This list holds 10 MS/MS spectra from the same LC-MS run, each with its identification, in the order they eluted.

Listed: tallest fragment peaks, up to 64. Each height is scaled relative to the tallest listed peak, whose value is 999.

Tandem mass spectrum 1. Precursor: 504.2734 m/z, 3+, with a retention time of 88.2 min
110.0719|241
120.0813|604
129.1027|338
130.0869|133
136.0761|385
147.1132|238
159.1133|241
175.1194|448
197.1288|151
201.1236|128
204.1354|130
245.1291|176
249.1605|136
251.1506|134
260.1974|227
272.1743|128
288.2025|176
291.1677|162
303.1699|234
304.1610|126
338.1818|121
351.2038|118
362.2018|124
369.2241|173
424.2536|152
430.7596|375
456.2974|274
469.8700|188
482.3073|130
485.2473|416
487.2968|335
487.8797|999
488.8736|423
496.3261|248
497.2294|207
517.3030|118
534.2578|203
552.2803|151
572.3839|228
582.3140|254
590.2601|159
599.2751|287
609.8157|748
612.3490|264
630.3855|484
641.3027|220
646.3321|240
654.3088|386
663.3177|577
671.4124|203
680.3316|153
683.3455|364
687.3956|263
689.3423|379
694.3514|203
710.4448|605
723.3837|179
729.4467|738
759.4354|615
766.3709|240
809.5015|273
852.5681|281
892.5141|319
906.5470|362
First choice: FSLHVESVHINTK - highly likely, 90%
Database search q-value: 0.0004
Precursor neutral mass: 1509.798 Da
Interpreted peaks: y1 +K 147.1132, y3 +NT 362.2018, y5 +HI 612.3490, y10^2 582.3140, b4 485.2473, y1-H2O 129.1027, y1-NH3 130.0869, H immonium 110.0719, F immonium 120.0813

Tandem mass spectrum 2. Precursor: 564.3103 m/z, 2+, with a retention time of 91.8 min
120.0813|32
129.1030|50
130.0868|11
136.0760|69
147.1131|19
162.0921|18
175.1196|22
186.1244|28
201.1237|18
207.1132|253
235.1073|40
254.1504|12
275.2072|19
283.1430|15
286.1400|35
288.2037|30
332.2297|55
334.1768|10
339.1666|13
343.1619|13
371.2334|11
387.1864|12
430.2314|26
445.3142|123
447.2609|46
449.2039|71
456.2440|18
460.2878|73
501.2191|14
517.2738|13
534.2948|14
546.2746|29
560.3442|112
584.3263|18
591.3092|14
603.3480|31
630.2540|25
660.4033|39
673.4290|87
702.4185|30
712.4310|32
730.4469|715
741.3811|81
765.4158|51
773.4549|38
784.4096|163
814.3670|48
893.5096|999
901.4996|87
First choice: SFYGLDLGKK - almost certain, 99%
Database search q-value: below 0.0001
Precursor neutral mass: 1126.606 Da
Interpreted peaks: y1 +K 147.1131, y2 +K 275.2072, y3 +G 332.2297, y4 +L 445.3142, y5 +D 560.3442, y6 +L 673.4290, y7 +G 730.4469, y8 +Y 893.5096, y8^2 447.2609, b2 +SF 235.1073, y1-H2O 129.1030, y1-NH3 130.0868, y7-H2O 712.4310, a2 207.1132, int(GK) 186.1244, int(GLD) 286.1400, int(YGL) 334.1768, int(YGLD) 449.2039, F immonium 120.0813, Y immonium 136.0760

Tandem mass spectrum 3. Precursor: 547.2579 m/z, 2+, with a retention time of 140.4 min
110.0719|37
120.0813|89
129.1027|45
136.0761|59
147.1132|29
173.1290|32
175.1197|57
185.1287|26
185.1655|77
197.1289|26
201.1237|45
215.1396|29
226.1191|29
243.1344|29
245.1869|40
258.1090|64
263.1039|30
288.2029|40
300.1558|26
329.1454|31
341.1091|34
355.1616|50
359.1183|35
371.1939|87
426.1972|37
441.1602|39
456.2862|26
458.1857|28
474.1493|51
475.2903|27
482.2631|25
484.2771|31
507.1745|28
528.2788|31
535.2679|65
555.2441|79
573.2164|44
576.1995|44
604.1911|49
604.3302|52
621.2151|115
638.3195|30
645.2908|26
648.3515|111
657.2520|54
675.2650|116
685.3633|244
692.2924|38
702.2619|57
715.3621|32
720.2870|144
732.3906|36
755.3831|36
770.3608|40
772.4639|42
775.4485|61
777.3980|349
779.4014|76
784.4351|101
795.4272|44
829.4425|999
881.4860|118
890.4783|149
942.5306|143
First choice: FDEDNVELL - highly likely, 90%
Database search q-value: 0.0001
Precursor neutral mass: 1092.501 Da
Interpreted peaks: y2 +LL 245.1869, b2 +FD 263.1039, b4 +ED 507.1745, b5 +N 621.2151, b6 +V 720.2870, b5-NH3 604.1911, a6 692.2924, F immonium 120.0813

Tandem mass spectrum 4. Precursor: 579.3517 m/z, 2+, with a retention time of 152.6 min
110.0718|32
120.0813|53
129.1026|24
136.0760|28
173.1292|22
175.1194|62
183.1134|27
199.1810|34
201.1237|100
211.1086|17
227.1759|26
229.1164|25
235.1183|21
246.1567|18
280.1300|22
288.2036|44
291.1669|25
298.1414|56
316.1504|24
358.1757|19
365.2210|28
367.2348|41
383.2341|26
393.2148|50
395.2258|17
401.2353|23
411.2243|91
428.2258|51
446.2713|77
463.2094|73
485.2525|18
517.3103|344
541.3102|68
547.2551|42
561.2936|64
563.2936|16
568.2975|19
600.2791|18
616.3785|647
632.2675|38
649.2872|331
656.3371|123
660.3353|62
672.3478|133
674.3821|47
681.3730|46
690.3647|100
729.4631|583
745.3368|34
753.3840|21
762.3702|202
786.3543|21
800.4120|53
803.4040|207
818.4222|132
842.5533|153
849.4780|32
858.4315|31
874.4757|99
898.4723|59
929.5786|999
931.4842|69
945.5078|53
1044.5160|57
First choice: EVSLLVASIAR - almost certain, 99%
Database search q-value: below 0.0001
Precursor neutral mass: 1156.689 Da
Interpreted peaks: y1 +R 175.1194, y2 +A 246.1567, y4 +SI 446.2713, y5 +A 517.3103, y6 +V 616.3785, y7 +L 729.4631, y8 +L 842.5533, y9 +S 929.5786, b2 +EV 229.1164, b3 +S 316.1504, b2-H2O 211.1086, b3-H2O 298.1414, b4-H2O 411.2243, a2 201.1237, int(LL-CO) 199.1810, int(LL) 227.1759

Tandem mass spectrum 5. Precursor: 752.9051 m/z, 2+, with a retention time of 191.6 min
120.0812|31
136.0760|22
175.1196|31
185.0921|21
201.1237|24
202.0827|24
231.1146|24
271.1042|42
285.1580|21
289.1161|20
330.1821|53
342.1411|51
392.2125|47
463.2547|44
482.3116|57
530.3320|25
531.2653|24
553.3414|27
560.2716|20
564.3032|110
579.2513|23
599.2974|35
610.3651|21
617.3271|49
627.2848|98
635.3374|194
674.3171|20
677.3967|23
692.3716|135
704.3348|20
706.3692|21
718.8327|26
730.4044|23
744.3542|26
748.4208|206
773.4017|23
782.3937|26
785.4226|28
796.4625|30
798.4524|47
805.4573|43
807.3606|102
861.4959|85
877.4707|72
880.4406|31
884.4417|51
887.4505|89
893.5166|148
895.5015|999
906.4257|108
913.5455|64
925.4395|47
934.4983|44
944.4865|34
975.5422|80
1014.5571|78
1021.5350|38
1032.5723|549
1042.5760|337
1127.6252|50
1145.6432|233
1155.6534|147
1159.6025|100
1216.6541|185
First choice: SNSALGNLIATATGSK - almost certain, 99%
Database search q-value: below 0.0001
Precursor neutral mass: 1503.796 Da
Interpreted peaks: y4 392.2125, y5 +A 463.2547, y6 +T 564.3032, y7 +A 635.3374, y8 +I 748.4208, y9 +L 861.4959, y10 +N 975.5422, y11 +G 1032.5723, y12 +L 1145.6432, b2 +SN 202.0827, b3 +S 289.1161, y7-H2O 617.3271, y8-H2O 730.4044, y11-H2O 1014.5571, y12-H2O 1127.6252, b3-H2O 271.1042, b4-H2O 342.1411, b7-NH3 627.2848, int(LGN) 285.1580

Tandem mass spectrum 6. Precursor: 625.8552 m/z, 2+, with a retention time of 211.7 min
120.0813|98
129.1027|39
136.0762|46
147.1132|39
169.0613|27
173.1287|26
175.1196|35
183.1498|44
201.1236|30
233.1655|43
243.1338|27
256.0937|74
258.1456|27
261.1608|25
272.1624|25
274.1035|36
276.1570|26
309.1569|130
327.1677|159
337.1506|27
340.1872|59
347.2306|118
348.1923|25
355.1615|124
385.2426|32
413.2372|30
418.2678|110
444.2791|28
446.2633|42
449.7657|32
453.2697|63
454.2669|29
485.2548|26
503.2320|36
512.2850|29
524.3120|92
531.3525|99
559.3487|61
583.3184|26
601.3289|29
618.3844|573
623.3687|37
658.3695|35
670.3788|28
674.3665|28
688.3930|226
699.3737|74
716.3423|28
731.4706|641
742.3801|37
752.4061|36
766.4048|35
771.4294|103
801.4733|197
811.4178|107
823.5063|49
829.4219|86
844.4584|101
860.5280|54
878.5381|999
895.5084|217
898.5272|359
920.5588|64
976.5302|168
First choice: EGSVFLSLASLK - almost certain, 99%
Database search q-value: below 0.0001
Precursor neutral mass: 1249.696 Da
Interpreted peaks: y1 +K 147.1132, y3 +SL 347.2306, y4 +A 418.2678, y5 +L 531.3525, y6 +S 618.3844, y7 +L 731.4706, y8 +F 878.5381, b3 +EGS 274.1035, y1-H2O 129.1027, y8-H2O 860.5280, y10-NH3^2 524.3120, b2-H2O 169.0613, b3-H2O 256.0937, b4-H2O 355.1615, int(LS-CO) 173.1287, int(LS) 201.1236, int(FL-CO) 233.1655, int(FL) 261.1608, int(SLA) 272.1624, int(FLS) 348.1923, F immonium 120.0813
Probable second peptide in the scan: KHSEFISFPIELAVEK (3+), giving y2 276.1570, y4 446.2633, y5 559.3487, y6 688.3930, y7 801.4733, b7 829.4219, y8 898.5272

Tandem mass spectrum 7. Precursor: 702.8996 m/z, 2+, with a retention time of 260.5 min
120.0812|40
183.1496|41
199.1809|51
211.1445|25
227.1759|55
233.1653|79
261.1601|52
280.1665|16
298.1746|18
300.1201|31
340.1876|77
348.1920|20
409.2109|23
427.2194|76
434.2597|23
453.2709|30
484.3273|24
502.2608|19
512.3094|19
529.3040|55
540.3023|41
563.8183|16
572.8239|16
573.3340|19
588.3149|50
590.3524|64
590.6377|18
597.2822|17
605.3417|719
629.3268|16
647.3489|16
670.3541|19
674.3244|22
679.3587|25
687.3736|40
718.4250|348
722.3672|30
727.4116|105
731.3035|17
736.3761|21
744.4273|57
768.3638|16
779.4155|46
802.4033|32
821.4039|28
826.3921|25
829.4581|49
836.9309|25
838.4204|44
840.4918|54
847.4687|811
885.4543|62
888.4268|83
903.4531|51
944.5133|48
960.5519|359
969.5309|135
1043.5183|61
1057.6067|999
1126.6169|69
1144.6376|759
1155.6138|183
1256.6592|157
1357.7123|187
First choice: FLSPIEIPVFSR - almost certain, 99%
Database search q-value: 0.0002
Precursor neutral mass: 1403.785 Da
Interpreted peaks: y5 605.3417, y6 +I 718.4250, y7 +E 847.4687, y8 +I 960.5519, y9 +P 1057.6067, y9^2 529.3040, y10 +S 1144.6376, y10^2 572.8239, b2 +FL 261.1601, b3 +S 348.1920, b6 +PIE 687.3736, y5-NH3 588.3149, y7-H2O 829.4581, y10-H2O 1126.6169, y10-H2O^2 563.8183, a2 233.1653, int(PI-CO) 183.1496, int(PI) 211.1445, int(LSP-H2O) 280.1665, int(LSP) 298.1746, int(PIE) 340.1876, int(SPIE) 427.2194, int(PIEI) 453.2709, F immonium 120.0812

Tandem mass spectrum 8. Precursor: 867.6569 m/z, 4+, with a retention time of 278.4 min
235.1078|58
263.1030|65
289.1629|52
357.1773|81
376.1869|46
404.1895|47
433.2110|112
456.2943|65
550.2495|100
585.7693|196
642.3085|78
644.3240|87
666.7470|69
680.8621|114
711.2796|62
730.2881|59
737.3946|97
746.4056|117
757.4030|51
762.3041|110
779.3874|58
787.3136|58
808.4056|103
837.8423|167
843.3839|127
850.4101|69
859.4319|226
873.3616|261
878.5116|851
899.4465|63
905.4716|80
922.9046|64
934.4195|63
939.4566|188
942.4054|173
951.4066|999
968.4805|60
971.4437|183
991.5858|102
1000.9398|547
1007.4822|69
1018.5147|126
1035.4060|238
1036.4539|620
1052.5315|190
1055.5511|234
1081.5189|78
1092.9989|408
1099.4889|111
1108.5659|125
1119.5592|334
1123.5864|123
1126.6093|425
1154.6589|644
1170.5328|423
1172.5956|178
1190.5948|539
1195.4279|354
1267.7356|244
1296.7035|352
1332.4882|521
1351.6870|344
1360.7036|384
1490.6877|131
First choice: EAVEDEGLQQALLAVGVATIQHC(cam)GTDNEDDGGR - almost certain, 98%
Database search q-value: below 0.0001
Precursor neutral mass: 3466.598 Da
Interpreted peaks: y3 +GGR 289.1629, y4 +D 404.1895, y7 +NED 762.3041, y10 +GTD 1035.4060, y11 +C(cam) 1195.4279, y12 +H 1332.4882, y12^2 666.7470, y14^2 +IQ 787.3136, y15^2 +T 837.8423, y16^2 +A 873.3616, y17^2 +V 922.9046, y18^2 +G 951.4066, y19^2 +V 1000.9398, y20^2 +A 1036.4539, y21^2 +L 1092.9989, b7 730.2881, b8 +L 843.3839, b9 +Q 971.4437, b10 +Q 1099.4889, b11 +A 1170.5328, y18-H2O^2 942.4054

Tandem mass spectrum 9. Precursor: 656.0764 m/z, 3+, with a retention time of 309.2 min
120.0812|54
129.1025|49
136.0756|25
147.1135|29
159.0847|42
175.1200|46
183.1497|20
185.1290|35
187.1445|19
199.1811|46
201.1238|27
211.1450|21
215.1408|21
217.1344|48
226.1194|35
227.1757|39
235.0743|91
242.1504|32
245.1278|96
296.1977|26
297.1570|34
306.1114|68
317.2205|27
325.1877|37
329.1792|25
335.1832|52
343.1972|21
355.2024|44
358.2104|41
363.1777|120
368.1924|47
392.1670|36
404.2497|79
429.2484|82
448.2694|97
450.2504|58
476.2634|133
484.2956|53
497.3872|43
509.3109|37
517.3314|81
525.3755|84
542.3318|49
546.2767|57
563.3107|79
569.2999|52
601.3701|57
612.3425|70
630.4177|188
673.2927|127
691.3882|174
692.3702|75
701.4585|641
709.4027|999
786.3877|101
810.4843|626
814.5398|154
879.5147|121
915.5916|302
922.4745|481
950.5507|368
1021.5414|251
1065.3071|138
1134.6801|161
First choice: KIGLIGGGNIGATLALLSAVK - almost certain, 99%
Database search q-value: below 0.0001
Precursor neutral mass: 1965.207 Da
Interpreted peaks: y1 +K 147.1135, y3 +AV 317.2205, y4 +S 404.2497, y5 +L 517.3314, y6 +L 630.4177, y7 +A 701.4585, y8 +L 814.5398, y9 +T 915.5916, b5 525.3755, b9 810.4843, y1-H2O 129.1025, b13-H2O 1134.6801, int(IGA) 242.1504, int(IGAT) 343.1972
Probable second peptide in the scan: M(ox)SAPQAAITKPLTILLAGIPGAHISK (4+), giving b2 235.0743, b3 306.1114, y6 612.3425, y7 709.4027, b8 786.3877

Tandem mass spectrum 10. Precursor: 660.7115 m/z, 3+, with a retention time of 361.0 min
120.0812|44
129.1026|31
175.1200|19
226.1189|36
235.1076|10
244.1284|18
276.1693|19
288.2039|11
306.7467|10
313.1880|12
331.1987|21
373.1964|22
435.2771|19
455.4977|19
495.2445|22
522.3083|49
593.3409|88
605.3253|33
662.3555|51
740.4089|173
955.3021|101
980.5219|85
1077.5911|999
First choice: GSVLISAFKPYLVWMLR - highly likely, 90%
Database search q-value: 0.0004
Precursor neutral mass: 1979.113 Da
Interpreted peaks: y1 +R 175.1200, y2 +L 288.2039, y4 +WM 605.3253, y7 +YLV 980.5219, y8 +P 1077.5911, b3 +GSV 244.1284, b3-H2O 226.1189, int(FK) 276.1693, F immonium 120.0812

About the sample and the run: Organisms in this study: Homo sapiens and Toxoplasma gondii RH. The study tests whether the transcription factors AP2XII-1 and AP2XI-2 repress merozoite genes in Toxoplasma tachyzoites. Human fibroblasts were infected with an RH strain in which both factors carry auxin-inducible degrons. The cells were treated with indole-3-acetic acid for 24, 32 or 48 h or mock-treated, and whole-proteome changes were measured in three biological replicates per condition. Recorded for this sample: strain: RH AP2XII-1 mAID / AP2XI-2 mAID; material: infected human foreskin fibroblast cells; genotype: AP2XII-1 and AP2XI-2 conditional double knockdown (auxin-inducible degron); treatment: indole-3-acetic acid (AP2 depletion); time: 48 h; medium: DMEM with 10% fetal bovine serum. Digest: trypsin. Analysis was carried out on Q Exactive HF.